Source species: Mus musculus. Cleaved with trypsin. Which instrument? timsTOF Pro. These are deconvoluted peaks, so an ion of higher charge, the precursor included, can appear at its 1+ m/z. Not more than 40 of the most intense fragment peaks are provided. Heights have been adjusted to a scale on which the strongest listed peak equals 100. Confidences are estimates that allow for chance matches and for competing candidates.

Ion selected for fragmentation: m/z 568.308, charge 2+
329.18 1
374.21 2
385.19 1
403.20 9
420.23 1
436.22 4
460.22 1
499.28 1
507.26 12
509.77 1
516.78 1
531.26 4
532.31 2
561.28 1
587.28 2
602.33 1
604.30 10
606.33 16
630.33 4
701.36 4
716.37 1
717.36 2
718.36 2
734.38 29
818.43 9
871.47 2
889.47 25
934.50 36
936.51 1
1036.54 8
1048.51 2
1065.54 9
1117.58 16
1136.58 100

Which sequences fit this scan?
VFAK(hib)TEAQR - 90%

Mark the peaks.
y3+ 374.21 | y8-H2O++ 509.77 | b4+ 532.31 | y5-NH3+ 587.28 | y5+ 604.30 | y6+ 818.43 | y7-H2O+ 871.47 | y7+ 889.47 | y8+ 1036.54

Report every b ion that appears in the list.
b4.

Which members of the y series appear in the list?
y3, y5, y6, y7 and y8.

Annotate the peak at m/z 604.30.
The signal at m/z 604.30 is annotated y5+: the last 5 residues (TEAQR), charge 1+.